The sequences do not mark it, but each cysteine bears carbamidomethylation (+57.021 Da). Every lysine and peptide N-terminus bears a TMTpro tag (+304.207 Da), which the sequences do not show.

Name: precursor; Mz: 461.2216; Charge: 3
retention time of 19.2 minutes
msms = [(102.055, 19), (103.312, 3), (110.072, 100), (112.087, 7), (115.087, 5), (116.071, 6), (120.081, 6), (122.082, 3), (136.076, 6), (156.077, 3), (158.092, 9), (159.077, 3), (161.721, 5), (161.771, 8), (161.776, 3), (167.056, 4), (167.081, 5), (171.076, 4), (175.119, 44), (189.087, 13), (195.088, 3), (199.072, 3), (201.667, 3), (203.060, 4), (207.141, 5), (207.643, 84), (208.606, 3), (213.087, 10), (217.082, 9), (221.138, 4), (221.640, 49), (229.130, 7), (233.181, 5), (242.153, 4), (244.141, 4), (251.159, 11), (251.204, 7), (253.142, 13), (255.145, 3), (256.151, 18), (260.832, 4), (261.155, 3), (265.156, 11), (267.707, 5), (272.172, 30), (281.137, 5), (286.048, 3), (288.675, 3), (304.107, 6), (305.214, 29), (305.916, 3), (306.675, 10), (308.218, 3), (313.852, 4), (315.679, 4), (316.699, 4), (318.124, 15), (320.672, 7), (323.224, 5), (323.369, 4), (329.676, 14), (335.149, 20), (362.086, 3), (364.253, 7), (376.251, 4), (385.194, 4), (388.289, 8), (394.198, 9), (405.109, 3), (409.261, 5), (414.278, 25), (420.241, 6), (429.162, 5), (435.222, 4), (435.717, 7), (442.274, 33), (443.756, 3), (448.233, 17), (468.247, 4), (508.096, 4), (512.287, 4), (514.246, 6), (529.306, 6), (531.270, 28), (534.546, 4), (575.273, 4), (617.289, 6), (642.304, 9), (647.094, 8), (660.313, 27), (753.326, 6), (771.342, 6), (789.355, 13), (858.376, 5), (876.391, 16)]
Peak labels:
102.055	immonium E
110.072	immonium H
112.087	immonium R-NH3
158.092	y_1-NH3
175.119	y_1
221.640	b_1++
256.151	b_2-H2O++
265.156	b_2++
305.214	tag ion
318.124	y_2-NH3
320.672	b_3-H2O++
329.676	b_3++
335.149	y_2
385.194	b_4-H2O++
394.198	b_4++
414.278	a_1
442.274	b_1
448.233	y_3
529.306	b_2
531.270	y_4-CH4SO
660.313	y_5-CH4SO
789.355	y_6-CH4SO
876.391	y_7-CH4SO
Peptide matches:
1. HSEEM(ox)ICR [very strong]
Modified residues: oxidation on M5
Molecular formula: C49[13C]7H93N15[15N]2O19S2
Theoretical neutral mass: 1380.6451 Da
Error: -1.5 ppm
Cleavages seen: 7 of 7
Protein's organism: Homo sapiens
Observed mass: 1380.643 Da
Order not shown by the fragments: none

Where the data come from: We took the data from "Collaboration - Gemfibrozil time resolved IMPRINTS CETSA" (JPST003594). Origin (species): Homo sapiens. The sample: strain: PC3; fraction: 17. Digestion was done with trypsin. The spectra come from Q Exactive, and fragmentation was by HCD.